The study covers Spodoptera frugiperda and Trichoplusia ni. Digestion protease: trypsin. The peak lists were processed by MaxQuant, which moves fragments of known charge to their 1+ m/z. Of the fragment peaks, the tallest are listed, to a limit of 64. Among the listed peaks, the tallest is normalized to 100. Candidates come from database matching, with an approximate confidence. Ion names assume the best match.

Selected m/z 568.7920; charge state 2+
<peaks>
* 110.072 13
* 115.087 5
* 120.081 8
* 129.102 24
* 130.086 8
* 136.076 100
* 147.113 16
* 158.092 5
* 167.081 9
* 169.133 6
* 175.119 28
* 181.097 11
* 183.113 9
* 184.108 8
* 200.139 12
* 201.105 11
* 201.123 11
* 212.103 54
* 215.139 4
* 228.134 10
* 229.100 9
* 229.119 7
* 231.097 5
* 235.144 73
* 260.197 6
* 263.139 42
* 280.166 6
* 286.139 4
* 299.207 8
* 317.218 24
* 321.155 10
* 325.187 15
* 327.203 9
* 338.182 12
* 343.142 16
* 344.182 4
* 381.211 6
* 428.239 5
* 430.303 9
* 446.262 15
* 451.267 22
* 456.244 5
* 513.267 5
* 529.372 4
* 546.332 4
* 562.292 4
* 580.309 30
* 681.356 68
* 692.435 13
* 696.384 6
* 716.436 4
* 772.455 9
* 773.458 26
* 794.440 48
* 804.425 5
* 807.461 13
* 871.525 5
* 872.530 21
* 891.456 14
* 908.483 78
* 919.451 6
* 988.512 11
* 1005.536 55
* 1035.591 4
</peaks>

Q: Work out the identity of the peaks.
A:
immonium Y	136.076
y7+	908.483
y5+	681.356
y8+	1005.536
internal PN	212.103
y6+	794.440
y4+	580.309
y1+	175.119
y3+	451.267
b3+	343.142
internal PNL	325.187
y7-NH3+	891.456
internal NL-CO	200.139
y2+	338.182
a2+	201.105
y8-NH3+	988.512
y2-NH3+	321.155
internal NL	228.134
b2+	229.100
internal PN-CO	184.108
y1-NH3+	158.092
internal TE	231.097
internal LT	215.139
internal LTE	344.182

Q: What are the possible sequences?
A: MPNLTEIYR
Assignment confidence: 99%